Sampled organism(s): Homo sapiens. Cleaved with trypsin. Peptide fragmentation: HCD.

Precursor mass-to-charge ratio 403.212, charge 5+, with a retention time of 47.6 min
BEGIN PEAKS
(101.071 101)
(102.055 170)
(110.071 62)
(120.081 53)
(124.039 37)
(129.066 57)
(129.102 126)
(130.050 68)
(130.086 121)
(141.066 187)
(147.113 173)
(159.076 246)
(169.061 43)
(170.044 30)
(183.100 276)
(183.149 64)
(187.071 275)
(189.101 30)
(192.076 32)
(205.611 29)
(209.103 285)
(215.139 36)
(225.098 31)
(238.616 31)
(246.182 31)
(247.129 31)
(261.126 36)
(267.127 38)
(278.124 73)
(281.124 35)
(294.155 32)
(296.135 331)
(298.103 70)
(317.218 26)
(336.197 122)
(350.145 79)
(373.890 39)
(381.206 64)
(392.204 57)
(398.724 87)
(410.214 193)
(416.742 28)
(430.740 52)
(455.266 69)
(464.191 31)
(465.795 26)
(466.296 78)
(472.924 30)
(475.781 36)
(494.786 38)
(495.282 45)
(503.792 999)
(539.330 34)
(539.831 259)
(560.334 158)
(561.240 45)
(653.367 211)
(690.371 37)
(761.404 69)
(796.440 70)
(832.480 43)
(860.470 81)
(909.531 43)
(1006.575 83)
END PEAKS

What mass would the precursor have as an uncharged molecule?
It comes to 2011.024 Da, via (m/z − 1.00728) × 5.

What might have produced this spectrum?
AHSPQGEGEIPLHRGEAVK
Confidence: 99%
Close rivals: none close

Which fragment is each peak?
{"y9++": 503.792, "b3": 296.135, "b2": 209.103, "int. GE": 187.071, "int. GE-CO": 159.076, "y12++": 653.367, "y1": 147.113, "immonium E": 102.055, "y10++": 560.334, "y1-H2O": 129.102, "y9+++": 336.197, "y1-NH3": 130.086, "immonium Q": 101.071, "y7++": 398.724, "y9": 1006.575, "b3-H2O": 278.124, "y7": 796.440, "y8++": 455.266, "immonium H": 110.071, "b6-NH3": 561.240, "y9-NH3++": 495.282, "int. GE-H2O": 169.061, "y8": 909.531, "y10+++": 373.890, "y9-H2O++": 494.786, "int. PLHRGE": 690.371, "b5++": 261.126, "b6-NH3++": 281.124, "y2": 246.182, "int. HS": 225.098, "y3": 317.218}

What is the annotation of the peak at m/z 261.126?
The peak at m/z 261.126 is b5++: the first 5 residues (AHSPQ), charge 2+.

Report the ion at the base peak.
m/z 503.792: y9++, the last 9 residues (PLHRGEAVK), charge 2+.

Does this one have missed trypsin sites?
Total missed: 1 (after R14).

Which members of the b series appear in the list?
b2, b3 and b5.